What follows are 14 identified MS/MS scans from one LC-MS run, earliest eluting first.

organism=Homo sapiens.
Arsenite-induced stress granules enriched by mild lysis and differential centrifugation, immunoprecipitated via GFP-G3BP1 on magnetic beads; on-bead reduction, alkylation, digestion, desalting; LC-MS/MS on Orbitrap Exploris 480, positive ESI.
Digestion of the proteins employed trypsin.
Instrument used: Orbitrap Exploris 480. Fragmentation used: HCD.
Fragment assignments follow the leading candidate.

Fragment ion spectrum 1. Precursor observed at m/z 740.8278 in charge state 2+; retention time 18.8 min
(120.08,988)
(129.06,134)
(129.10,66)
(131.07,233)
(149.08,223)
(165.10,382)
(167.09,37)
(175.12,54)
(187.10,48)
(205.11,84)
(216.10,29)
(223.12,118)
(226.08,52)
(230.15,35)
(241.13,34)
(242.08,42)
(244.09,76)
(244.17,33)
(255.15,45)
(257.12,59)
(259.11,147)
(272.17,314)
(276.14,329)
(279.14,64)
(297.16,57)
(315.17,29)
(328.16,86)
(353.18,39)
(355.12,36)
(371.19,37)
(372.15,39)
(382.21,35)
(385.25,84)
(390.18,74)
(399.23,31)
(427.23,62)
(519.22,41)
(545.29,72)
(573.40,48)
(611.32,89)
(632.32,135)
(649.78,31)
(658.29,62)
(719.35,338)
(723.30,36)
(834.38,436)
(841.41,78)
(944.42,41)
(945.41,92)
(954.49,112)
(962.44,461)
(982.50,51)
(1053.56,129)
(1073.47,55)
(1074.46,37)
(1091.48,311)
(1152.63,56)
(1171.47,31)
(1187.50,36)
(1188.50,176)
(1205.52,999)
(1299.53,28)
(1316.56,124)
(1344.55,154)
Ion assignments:
175.12 → y1 +R
272.17 → y2 +P
385.25 → y3 +L
545.29 → y4 +C[+57.0215]
632.32 → y5 +S
719.35 → y6 +S
834.38 → y7 +D
962.44 → y8 +Q
1091.48 → y9 +E
1205.52 → y10 +N
276.14 → b2 +FQ
390.18 → b3 +N
519.22 → b4 +E
255.15 → y2-NH3
944.42 → y8-H2O
945.41 → y8-NH3
1073.47 → y9-H2O
1074.46 → y9-NH3
1187.50 → y10-H2O
1188.50 → y10-NH3
1316.56 → y11-NH3
658.29 → y11-H2O++
259.11 → b2-NH3
216.10 → internal NE-CO
226.08 → internal NE-H2O
244.09 → internal NE
372.15 → internal QNE
120.08 → Imm-F
Putative peptide: FQNEQDSSC[+57.0215]LPR
Chance of being right: 99%
Formula: C60H93N19O23S; Theoretical neutral mass: 1479.6412 Da; Order not fixed by the main ion series: F1-Q2

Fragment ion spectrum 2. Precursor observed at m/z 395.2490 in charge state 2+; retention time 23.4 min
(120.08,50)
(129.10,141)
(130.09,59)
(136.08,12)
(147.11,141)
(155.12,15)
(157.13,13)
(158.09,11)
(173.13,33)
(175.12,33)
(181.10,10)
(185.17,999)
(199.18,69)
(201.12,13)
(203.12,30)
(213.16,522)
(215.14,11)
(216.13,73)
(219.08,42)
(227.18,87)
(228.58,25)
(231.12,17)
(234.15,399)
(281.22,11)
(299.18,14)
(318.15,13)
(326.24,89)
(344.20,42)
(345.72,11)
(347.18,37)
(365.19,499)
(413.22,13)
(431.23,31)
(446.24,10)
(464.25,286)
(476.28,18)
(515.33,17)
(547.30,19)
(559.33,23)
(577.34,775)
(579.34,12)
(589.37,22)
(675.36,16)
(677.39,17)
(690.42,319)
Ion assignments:
147.11 → y1 +K
234.15 → y2 +S
365.19 → y3 +M
464.25 → y4 +V
577.34 → y5 +L
690.42 → y6 +L
345.72 → y6++
213.16 → b2 +VL
326.24 → b3 +L
129.10 → y1-H2O
130.09 → y1-NH3
216.13 → y2-H2O
347.18 → y3-H2O
446.24 → y4-H2O
559.33 → y5-H2O
185.17 → a2
199.18 → internal LL-CO
203.12 → internal VM-CO
219.08 → internal MS
227.18 → internal LL
231.12 → internal VM
318.15 → internal VMS
344.20 → internal LVM
431.23 → internal LVMS
Putative peptide: VLLVMSK
Chance of being right: 99%
Formula: C36H68N8O9S; Theoretical neutral mass: 788.4830 Da; Order not fixed by the main ion series: none

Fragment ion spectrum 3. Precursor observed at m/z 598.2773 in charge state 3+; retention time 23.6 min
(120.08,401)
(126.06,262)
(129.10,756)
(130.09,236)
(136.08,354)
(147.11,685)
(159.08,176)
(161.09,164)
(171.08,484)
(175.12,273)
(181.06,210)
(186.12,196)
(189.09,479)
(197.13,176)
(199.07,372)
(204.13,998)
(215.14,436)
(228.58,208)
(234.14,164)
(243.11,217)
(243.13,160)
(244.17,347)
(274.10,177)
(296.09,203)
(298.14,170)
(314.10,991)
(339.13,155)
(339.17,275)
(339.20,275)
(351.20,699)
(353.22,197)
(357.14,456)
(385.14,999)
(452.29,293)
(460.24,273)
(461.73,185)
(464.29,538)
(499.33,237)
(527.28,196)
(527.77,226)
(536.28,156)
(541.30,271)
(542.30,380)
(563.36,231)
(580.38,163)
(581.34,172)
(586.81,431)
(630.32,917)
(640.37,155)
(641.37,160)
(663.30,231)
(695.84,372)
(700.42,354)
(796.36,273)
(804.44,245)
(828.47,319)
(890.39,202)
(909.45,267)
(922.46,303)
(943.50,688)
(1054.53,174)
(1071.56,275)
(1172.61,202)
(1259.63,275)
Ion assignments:
147.11 → y1 +K
204.13 → y2 +G
351.20 → y3 +F
464.29 → y4 +L
563.36 → y5 +V
700.42 → y6 +H
828.47 → y7 +Q
943.50 → y8 +D
1071.56 → y9 +Q
536.28 → y9++
1172.61 → y10 +T
586.81 → y10++
1259.63 → y11 +S
630.32 → y11++
695.84 → y12++ +M
129.10 → y1-H2O
130.09 → y1-NH3
186.12 → y2-H2O
1054.53 → y9-NH3
527.28 → y9-H2O++
527.77 → y9-NH3++
199.07 → b2-H2O
314.10 → b3-H2O
385.14 → b4-H2O
189.09 → a2
274.10 → internal SDA
120.08 → Imm-F
Putative peptide: ESDAMSTQDQHVLFGK
Chance of being right: 99%
Formula: C75H117N21O28S; Theoretical neutral mass: 1791.8098 Da; Order not fixed by the main ion series: E1-A4

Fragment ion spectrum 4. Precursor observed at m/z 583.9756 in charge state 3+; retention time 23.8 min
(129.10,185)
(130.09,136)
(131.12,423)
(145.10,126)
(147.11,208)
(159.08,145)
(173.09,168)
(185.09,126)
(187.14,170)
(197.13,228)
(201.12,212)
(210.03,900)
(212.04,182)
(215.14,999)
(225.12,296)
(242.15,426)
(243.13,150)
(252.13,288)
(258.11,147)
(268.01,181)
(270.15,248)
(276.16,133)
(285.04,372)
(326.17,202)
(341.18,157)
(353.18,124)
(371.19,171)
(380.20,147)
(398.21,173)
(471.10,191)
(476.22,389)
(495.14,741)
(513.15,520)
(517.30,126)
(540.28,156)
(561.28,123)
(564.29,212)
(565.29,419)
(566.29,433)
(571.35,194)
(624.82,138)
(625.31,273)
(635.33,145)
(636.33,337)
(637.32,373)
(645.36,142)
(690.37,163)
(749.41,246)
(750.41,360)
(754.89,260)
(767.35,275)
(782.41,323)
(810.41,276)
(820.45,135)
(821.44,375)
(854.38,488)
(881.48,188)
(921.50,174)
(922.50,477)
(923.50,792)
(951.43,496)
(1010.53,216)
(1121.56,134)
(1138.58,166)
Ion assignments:
147.11 → y1 +K
276.16 → y2 +E
517.30 → y4 +LQ
645.36 → y5 +Q
782.41 → y6 +H
881.48 → y7 +V
1010.53 → y8 +E
1138.58 → y9 +Q
690.37 → y11++ +LQ
754.89 → y12++ +E
242.15 → b2 +IQ
371.19 → b3 +E
129.10 → y1-H2O
130.09 → y1-NH3
1121.56 → y9-NH3
561.28 → y9-NH3++
624.82 → y10-H2O++
625.31 → y10-NH3++
810.41 → y13-NH3++
225.12 → b2-NH3
353.18 → b3-H2O
Putative peptide: IQELQQEVHQLQEK
Chance of being right: 99%
Formula: C75H124N22O26; Theoretical neutral mass: 1748.9057 Da; Order not fixed by the main ion series: I1-Q2, L4-Q5, L11-Q12

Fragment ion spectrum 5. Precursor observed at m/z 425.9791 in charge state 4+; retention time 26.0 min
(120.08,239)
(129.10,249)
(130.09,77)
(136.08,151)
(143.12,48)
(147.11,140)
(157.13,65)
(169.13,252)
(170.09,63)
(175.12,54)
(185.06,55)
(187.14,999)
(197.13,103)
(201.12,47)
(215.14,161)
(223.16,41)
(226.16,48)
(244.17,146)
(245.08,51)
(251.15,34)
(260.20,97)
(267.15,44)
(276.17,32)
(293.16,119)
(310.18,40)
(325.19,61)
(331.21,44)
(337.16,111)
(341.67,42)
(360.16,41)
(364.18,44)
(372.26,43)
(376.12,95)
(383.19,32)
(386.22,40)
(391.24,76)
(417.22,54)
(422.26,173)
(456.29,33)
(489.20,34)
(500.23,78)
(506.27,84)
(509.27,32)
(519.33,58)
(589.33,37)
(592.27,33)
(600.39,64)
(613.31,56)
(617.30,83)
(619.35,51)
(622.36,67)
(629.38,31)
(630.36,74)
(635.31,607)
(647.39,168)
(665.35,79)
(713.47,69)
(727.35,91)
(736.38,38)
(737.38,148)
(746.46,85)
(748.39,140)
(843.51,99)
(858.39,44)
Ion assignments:
147.11 → y1 +K
244.17 → y2 +P
372.26 → y3 +K
519.33 → y4 +F
647.39 → y5 +Q
746.46 → y6 +V
843.51 → y7 +P
422.26 → y7++
337.16 → b3 +AQH
500.23 → b4 +Y
613.31 → b5 +I
727.35 → b6 +N
364.18 → b6++
858.39 → b7 +M
129.10 → y1-H2O
130.09 → y1-NH3
226.16 → y2-H2O
630.36 → y5-NH3
325.19 → internal PVQ
120.08 → Imm-F
136.08 → Imm-Y
Putative peptide: AQHYINMPVQFKPK
Chance of being right: 99%
Formula: C79H121N21O19S; Theoretical neutral mass: 1699.8868 Da; Order not fixed by the main ion series: A1-H3
Likely co-fragmented peptide: TLEDMLK (2+, m/z 425.22): b2 215.14, y2 260.20, y3 391.24, y4 506.27, y5 635.31, y6 748.39

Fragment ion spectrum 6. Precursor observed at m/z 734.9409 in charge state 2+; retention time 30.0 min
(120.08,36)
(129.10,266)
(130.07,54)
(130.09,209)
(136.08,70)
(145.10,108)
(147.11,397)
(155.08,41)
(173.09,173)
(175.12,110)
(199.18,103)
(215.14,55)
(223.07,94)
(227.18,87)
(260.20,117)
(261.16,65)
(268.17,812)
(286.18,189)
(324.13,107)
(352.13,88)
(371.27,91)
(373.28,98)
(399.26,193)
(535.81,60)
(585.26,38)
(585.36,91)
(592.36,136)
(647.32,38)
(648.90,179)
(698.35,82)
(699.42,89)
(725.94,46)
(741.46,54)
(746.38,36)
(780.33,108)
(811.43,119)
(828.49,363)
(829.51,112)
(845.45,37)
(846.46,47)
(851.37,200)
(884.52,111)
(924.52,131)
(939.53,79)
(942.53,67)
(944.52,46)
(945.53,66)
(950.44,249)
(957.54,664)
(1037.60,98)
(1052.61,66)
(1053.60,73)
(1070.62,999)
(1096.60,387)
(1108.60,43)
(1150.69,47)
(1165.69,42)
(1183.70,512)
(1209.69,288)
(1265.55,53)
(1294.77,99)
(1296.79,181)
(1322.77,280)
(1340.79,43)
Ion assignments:
147.11 → y1 +K
260.20 → y2 +L
373.28 → y3 +L
585.36 → y5 +PD
741.46 → y6 +R
828.49 → y7 +S
957.54 → y8 +E
1070.62 → y9 +L
535.81 → y9++
1183.70 → y10 +L
592.36 → y10++
1296.79 → y11 +L
648.90 → y11++
699.42 → y12++ +T
173.09 → b2 +AT
286.18 → b3 +L
399.26 → b4 +L
884.52 → b8
1096.60 → b10 +PD
1209.69 → b11 +L
1322.77 → b12 +L
129.10 → y1-H2O
130.09 → y1-NH3
939.53 → y8-H2O
1052.61 → y9-H2O
1053.60 → y9-NH3
1165.69 → y10-H2O
155.08 → b2-H2O
268.17 → b3-H2O
145.10 → a2
371.27 → a4
1294.77 → a12
725.94 → precursor-H2O++
199.18 → internal LL-CO
215.14 → internal TL
227.18 → internal LL
Putative peptide: ATLLLESRPDLLK
Chance of being right: 99%
Formula: C66H117N17O20; Theoretical neutral mass: 1467.8661 Da; Order not fixed by the main ion series: P9-D10

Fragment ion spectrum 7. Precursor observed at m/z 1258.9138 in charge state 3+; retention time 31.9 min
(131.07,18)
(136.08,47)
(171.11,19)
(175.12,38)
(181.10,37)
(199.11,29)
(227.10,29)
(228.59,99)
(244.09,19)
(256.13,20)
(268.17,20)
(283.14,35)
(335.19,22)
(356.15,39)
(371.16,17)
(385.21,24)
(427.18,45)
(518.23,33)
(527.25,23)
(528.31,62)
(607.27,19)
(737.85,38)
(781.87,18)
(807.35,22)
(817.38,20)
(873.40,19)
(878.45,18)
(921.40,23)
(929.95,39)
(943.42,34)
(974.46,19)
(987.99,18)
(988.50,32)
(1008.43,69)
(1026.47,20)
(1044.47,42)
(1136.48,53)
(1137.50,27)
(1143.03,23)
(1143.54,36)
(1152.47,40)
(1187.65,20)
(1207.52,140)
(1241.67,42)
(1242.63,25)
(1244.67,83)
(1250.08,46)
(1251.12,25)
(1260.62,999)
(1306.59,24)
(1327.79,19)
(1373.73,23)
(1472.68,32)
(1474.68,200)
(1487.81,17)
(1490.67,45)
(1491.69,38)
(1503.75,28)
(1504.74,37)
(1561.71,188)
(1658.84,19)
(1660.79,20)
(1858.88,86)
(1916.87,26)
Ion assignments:
175.12 → y1 +R
807.35 → y7
921.40 → y8 +N
1008.43 → y9 +S
1136.48 → y10 +Q
1207.52 → y11 +A
1306.59 → y12 +V
1474.68 → y14 +PA
737.85 → y14++
1561.71 → y15 +S
1660.79 → y16 +V
1858.88 → y18 +PT
929.95 → y18++
1143.03 → y22++
371.16 → b4
518.23 → b5 +F
943.42 → b9
1044.47 → b10 +T
1490.67 → b14
1916.87 → b18
1026.47 → b10-H2O
1472.68 → b14-H2O
256.13 → internal SPA
268.17 → internal PAV
356.15 → internal PEE
385.21 → internal PTVS
427.18 → internal PEEA
527.25 → internal PAQET
1143.54 → y22++ 13C
Putative peptide: GSPEFPAQETPTTFPEEAPTVSPAVAQSNSSEEEAR
Chance of being right: 90%
Formula: C161H244N42O63; Theoretical neutral mass: 3773.7180 Da; Order not fixed by the main ion series: G1-E4, P6-E9, P11-F14, P15-A18, P19-T20, P23-A24, S30-A35

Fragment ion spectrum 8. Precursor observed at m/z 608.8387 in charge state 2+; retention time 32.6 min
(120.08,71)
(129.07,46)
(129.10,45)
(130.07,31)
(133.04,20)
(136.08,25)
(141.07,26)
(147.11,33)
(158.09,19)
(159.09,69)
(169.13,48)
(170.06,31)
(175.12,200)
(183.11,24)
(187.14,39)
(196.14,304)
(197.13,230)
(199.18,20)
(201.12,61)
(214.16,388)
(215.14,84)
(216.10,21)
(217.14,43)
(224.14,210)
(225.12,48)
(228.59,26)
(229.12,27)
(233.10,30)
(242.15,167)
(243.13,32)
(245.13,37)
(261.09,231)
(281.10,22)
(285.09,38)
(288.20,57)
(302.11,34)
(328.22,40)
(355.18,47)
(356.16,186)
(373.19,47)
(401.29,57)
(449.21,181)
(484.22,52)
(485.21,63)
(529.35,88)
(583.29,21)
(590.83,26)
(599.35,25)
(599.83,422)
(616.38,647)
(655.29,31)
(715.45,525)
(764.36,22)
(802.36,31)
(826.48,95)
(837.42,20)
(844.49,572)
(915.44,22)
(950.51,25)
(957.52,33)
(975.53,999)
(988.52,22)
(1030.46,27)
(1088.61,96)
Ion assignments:
175.12 → y1 +R
288.20 → y2 +L
401.29 → y3 +L
529.35 → y4 +Q
616.38 → y5 +S
715.45 → y6 +V
844.49 → y7 +E
975.53 → y8 +M
1088.61 → y9 +L
242.15 → b2 +QL
373.19 → b3 +M
158.09 → y1-NH3
599.35 → y5-NH3
826.48 → y7-H2O
957.52 → y8-H2O
224.14 → b2-H2O
225.12 → b2-NH3
355.18 → b3-H2O
356.16 → b3-NH3
484.22 → b4-H2O
485.21 → b4-NH3
583.29 → b5-H2O
214.16 → a2
599.83 → precursor-H2O++
201.12 → internal EV-CO
216.10 → internal SQ
217.14 → internal LM-CO
229.12 → internal EV
233.10 → internal ME-CO
245.13 → internal LM
261.09 → internal ME
Putative peptide: QLMEVSQLLR
Chance of being right: 99%
Formula: C52H93N15O16S; Theoretical neutral mass: 1215.6645 Da; Order not fixed by the main ion series: none

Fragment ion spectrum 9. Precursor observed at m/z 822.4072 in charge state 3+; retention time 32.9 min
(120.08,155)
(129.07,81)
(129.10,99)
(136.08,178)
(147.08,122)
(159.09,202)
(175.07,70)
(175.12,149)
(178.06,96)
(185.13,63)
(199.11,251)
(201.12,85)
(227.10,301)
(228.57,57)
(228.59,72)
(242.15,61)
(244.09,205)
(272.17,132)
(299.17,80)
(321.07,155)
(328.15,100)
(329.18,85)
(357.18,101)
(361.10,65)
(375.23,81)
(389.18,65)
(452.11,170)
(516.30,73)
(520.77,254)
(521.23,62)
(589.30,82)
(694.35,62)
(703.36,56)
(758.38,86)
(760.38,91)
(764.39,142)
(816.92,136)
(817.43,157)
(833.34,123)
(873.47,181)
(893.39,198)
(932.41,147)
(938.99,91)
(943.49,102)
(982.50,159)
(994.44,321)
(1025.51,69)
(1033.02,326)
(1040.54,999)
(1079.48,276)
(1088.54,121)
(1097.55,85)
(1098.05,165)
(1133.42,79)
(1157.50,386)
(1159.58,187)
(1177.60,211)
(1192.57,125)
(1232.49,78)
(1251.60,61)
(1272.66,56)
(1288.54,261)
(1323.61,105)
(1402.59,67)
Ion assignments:
175.12 → y1 +R
375.23 → y3 +SL
943.49 → y8
1040.54 → y9 +P
520.77 → y9++
1177.60 → y10 +H
589.30 → y10++
760.38 → y13++ +DQV
816.92 → y14++ +L
873.47 → y15++ +L
982.50 → y17++ +SM
1033.02 → y18++ +T
1097.55 → y19++ +E
764.39 → y20+++ +P
175.07 → b2 +SS
1159.58 → y10-H2O
694.35 → y12-NH3++
1088.54 → y19-H2O++
147.08 → a2
328.15 → internal PET
357.18 → internal LDQ
817.43 → y14++ 13C
1098.05 → y19++ 13C
Putative peptide: SSPETSMLLDQVHPPINEDSLR
Chance of being right: 99%
Formula: C104H169N29O38S; Theoretical neutral mass: 2464.1904 Da; Order not fixed by the main ion series: S6-M7, D10-V12, P15-D19, S20-L21

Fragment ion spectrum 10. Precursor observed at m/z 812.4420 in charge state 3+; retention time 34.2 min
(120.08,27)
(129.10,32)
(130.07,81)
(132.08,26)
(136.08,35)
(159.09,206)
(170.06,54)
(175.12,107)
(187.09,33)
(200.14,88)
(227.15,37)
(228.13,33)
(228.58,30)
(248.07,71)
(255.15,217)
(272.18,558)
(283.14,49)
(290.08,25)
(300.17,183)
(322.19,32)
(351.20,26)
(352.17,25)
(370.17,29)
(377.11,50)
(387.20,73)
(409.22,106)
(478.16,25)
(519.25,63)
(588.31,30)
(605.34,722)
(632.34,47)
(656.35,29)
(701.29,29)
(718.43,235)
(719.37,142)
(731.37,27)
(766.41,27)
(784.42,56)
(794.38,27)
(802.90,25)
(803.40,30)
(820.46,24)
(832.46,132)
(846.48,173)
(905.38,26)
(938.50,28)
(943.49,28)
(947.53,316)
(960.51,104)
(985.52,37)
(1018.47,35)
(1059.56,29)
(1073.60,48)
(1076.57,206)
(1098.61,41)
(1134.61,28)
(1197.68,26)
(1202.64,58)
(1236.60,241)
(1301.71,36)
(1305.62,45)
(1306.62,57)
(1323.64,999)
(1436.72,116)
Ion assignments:
175.12 → y1 +R
519.25 → y4 +SQE
632.34 → y5 +L
719.37 → y6 +S
832.46 → y7 +L
960.51 → y8 +Q
1073.60 → y9 +L
1202.64 → y10 +E
1301.71 → y11 +V
784.42 → b7
938.50 → b9 +PG
1134.61 → b11 +PV
943.49 → y8-NH3
766.41 → b7-H2O
Putative peptide: EKVEAVQPGPVVELQLSLSQER
Chance of being right: 90%
Formula: C106H179N29O36; Theoretical neutral mass: 2434.3068 Da; Order not fixed by the main ion series: E1-Q7, P8-G9, P10-V11, S19-E21
Likely co-fragmented peptide: WLSC[+57.0215]ETQLPVSFR (2+, m/z 811.90): b2 300.17, y2 322.19, b3 387.20, y3 409.22, y5 605.34, y6 718.43, y7 846.48, b7 905.38, y8 947.53, b8 1018.47, y9 1076.57, y10 1236.60, y11 1323.64, y12 1436.72

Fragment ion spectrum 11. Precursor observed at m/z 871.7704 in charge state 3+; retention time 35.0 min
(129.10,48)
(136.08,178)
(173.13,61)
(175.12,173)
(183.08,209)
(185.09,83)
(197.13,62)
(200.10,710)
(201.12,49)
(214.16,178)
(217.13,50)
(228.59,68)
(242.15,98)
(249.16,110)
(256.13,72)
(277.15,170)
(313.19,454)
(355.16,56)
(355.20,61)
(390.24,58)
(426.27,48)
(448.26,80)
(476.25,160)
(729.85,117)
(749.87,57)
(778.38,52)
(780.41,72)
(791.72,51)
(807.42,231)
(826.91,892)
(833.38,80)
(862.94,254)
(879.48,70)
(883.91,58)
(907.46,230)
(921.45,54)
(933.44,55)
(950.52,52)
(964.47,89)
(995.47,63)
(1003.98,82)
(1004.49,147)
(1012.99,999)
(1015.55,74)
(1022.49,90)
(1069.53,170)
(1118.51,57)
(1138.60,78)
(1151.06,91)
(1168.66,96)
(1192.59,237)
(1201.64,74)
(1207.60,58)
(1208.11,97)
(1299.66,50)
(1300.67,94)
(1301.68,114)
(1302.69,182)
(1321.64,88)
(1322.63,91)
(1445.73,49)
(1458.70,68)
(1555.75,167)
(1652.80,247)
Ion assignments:
175.12 → y1 +R
907.46 → y8
1022.49 → y9 +D
1192.59 → y11 +GL
1321.64 → y12 +E
1458.70 → y13 +H
729.85 → y13++
1555.75 → y14 +P
778.38 → y14++
1652.80 → y15 +P
826.91 → y15++
964.47 → y18++ +STS
1012.99 → y19++ +P
1069.53 → y20++ +L
1151.06 → y21++ +Y
1207.60 → y22++ +L
200.10 → b2 +AQ
313.19 → b3 +L
476.25 → b4 +Y
1004.49 → y9-H2O
1003.98 → y19-H2O++
183.08 → b2-NH3
448.26 → a4
173.13 → internal LS-CO
185.09 → internal PS
201.12 → internal LS
214.16 → internal QL-CO
242.15 → internal QL
249.16 → internal LY-CO
277.15 → internal LY
390.24 → internal LYL
136.08 → Imm-Y
1208.11 → y22++ 13C
Putative peptide: AQLYLPSTSPPHEGLDGFAQELSR
Chance of being right: 99%
Formula: C116H177N31O38; Theoretical neutral mass: 2612.2871 Da; Order not fixed by the main ion series: A1-Q2, S7-S9, G14-L15, G17-S23

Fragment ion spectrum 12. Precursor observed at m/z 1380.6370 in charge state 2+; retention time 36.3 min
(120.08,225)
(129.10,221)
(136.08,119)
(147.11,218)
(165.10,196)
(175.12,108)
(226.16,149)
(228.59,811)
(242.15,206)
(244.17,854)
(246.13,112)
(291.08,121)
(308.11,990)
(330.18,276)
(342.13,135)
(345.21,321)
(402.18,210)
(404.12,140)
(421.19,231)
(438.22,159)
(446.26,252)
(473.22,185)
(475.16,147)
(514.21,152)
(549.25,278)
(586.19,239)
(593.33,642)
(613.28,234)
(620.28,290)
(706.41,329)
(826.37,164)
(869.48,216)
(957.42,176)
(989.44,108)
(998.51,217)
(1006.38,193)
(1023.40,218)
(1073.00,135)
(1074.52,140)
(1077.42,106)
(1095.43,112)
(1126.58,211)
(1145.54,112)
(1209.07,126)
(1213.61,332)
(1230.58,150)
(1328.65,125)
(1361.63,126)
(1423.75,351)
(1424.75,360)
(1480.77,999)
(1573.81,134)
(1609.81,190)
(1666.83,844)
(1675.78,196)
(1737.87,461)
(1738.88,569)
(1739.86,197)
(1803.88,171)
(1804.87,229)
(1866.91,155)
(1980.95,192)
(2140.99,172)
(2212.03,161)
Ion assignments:
147.11 → y1 +K
244.17 → y2 +P
345.21 → y3 +T
446.26 → y4 +T
593.33 → y5 +F
706.41 → y6 +I
869.48 → y7 +Y
998.51 → y8 +E
1126.58 → y9 +Q
1213.61 → y10 +S
1423.75 → y12 +PL
1480.77 → y13 +G
1609.81 → y14 +E
1666.83 → y15 +G
1737.87 → y16 +A
1866.91 → y17 +E
1980.95 → y18 +N
2140.99 → y19 +C[+57.0215]
2212.03 → y20 +A
308.11 → b2 +FC[+57.0215]
421.19 → b3 +I
549.25 → b4 +Q
620.28 → b5 +A
1023.40 → b8 +C[+57.0215]NE
129.10 → y1-H2O
226.16 → y2-H2O
1006.38 → b8-NH3
1077.42 → b9-NH3
242.15 → internal IQ
402.18 → internal C[+57.0215]IQ
404.12 → internal C[+57.0215]NE
473.22 → internal C[+57.0215]IQA
475.16 → internal AC[+57.0215]NE
120.08 → Imm-F
136.08 → Imm-Y
1424.75 → y12 13C
1738.88 → y16 13C
Putative peptide: FC[+57.0215]IQAC[+57.0215]NEAGEGPLSQEYIFTTPK
Chance of being right: 99%
Formula: C121H182N30O40S2; Theoretical neutral mass: 2759.2571 Da; Order not fixed by the main ion series: F1-C2, P13-L14

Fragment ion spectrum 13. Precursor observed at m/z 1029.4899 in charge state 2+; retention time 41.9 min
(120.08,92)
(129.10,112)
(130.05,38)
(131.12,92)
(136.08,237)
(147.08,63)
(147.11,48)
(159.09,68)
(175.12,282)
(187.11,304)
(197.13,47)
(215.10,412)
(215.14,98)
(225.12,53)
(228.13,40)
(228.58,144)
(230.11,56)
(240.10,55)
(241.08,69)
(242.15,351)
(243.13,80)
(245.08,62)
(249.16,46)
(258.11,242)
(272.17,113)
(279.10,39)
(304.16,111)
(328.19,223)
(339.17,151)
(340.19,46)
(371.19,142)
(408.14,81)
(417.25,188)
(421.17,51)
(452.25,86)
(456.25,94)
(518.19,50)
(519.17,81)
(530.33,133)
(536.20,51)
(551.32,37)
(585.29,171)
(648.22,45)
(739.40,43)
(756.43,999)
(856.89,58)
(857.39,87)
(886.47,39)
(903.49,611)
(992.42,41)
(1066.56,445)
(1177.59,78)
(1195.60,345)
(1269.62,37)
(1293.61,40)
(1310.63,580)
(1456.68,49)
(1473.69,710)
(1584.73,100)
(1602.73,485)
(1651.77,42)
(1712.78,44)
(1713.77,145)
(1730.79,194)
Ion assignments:
175.12 → y1 +R
304.16 → y2 +E
417.25 → y3 +I
530.33 → y4 +I
756.43 → y6 +PE
903.49 → y7 +F
1066.56 → y8 +Y
1195.60 → y9 +E
1310.63 → y10 +D
1473.69 → y11 +Y
1602.73 → y12 +E
1730.79 → y13 +Q
215.10 → b2 +DV
328.19 → b3 +I
456.25 → b4 +Q
585.29 → b5 +E
992.42 → b8 +YDE
739.40 → y6-NH3
886.47 → y7-NH3
1177.59 → y9-H2O
1293.61 → y10-NH3
1584.73 → y12-H2O
1712.78 → y13-H2O
1713.77 → y13-NH3
856.89 → y13-H2O++
857.39 → y13-NH3++
187.11 → a2
215.14 → internal EI-CO
225.12 → internal EI-H2O
230.11 → internal QE-CO
240.10 → internal QE-H2O
242.15 → internal IQ
243.13 → internal EI
245.08 → internal DE
258.11 → internal QE
279.10 → internal YD
340.19 → internal PEI
371.19 → internal IQE
408.14 → internal EYD
421.17 → internal QEY
536.20 → internal QEYD
120.08 → Imm-F
136.08 → Imm-Y
Putative peptide: DVIQEYDEYFPEIIER
Chance of being right: 99%
Formula: C94H136N20O32; Theoretical neutral mass: 2056.9630 Da; Order not fixed by the main ion series: D1-V2, P11-E12

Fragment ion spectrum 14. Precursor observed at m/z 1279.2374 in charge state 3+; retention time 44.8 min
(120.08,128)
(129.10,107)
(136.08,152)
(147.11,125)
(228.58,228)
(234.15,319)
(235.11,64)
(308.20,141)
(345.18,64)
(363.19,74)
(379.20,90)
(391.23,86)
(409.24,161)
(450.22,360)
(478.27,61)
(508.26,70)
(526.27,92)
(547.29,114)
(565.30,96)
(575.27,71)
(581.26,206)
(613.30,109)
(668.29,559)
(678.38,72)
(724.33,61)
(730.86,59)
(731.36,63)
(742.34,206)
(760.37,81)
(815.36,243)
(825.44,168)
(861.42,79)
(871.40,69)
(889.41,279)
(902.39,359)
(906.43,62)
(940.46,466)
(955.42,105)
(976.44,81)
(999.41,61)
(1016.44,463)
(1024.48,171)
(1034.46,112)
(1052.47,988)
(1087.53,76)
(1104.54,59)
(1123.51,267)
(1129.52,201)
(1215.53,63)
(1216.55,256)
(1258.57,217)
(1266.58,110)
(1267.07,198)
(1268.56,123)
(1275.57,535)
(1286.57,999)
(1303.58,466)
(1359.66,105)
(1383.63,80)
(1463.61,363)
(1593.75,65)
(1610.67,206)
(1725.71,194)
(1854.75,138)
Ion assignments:
147.11 → y1 +K
234.15 → y2 +S
363.19 → y3 +E
450.22 → y4 +S
581.26 → y5 +M
668.29 → y6 +S
815.36 → y7 +F
902.39 → y8 +S
1016.44 → y9 +N
1129.52 → y10 +L
1216.55 → y11 +S
1303.58 → y12 +S
1463.61 → y13 +C[+57.0215]
1610.67 → y14 +F
1725.71 → y15 +D
1854.75 → y16 +E
1275.57 → y23++
235.11 → b2 +YA
526.27 → b5 +PPP
613.30 → b6 +S
760.37 → b7 +F
976.44 → b9 +SE
1123.51 → b10 +F
1286.57 → b11 +Y
1383.63 → b12 +P
1593.75 → b14 +PL
129.10 → y1-H2O
345.18 → y3-H2O
999.41 → y9-NH3
1266.58 → y23-H2O++
1267.07 → y23-NH3++
508.26 → b5-H2O
1268.56 → b11-H2O
1258.57 → a11
308.20 → internal PPL
379.20 → internal PPPS
409.24 → internal PPLT
120.08 → Imm-F
136.08 → Imm-Y
Putative peptide: YAPPPSFSEFYPPLTSSLEDFC[+57.0215]SSLNSFSMSESK
Chance of being right: 95%
Formula: C173H247N37O58S2; Theoretical neutral mass: 3834.6957 Da; Order not fixed by the main ion series: Y1-A2, S8-E9, P13-L14, T15-L18